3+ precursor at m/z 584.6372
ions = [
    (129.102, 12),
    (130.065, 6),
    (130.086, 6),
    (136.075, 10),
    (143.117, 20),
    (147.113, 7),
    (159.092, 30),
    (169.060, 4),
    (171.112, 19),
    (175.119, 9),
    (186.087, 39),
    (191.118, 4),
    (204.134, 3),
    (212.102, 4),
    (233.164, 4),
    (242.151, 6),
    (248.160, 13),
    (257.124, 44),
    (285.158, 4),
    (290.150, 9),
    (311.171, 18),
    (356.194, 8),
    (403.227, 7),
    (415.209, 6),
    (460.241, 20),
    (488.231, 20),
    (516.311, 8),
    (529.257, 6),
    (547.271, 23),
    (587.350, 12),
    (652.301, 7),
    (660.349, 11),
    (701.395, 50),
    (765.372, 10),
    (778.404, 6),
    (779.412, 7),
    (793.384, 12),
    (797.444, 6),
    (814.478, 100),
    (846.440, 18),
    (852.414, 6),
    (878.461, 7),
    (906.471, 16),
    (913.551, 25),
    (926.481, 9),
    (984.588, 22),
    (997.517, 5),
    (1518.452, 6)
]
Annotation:
| m/z | ion |
|---|---|
| 147.113 | y1 |
| 248.160 | y2 |
| 460.241 | y4 |
| 547.271 | y5 |
| 660.349 | y6 |
| 846.440 | y7 |
| 793.384 | b8 |
| 906.471 | b9 |
| 129.102 | y1-H2O |
| 130.086 | y1-NH3 |
| 529.257 | y5-H2O |
| 415.209 | y7-NH3²⁺ |
| 159.092 | immonium W |
Possible peptides:
1. KTGNTFSGLWISPDTK, 90%
PTMs: none | Molecular formula: C79H122N20O25 | Error: +0.4 ppm | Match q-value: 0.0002 | Measured neutral mass: 1750.890 Da | Residues the ladder does not order: K1-G8, P13-D14

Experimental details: This sample is of Flavobacterium johnsoniae origin. Sample details: strain: CJ1827 (streptomycin-resistant derivative of ATCC 17061); material: cell lysate; medium: Casitone Yeast Extract (CYE); extract: anti-GFP co-immunoprecipitation after DSSO cross-linking. Proteins were subjected to digestion with trypsin. The instrument was Q Exactive Plus. Note that fragments of known charge are reported as if singly charged.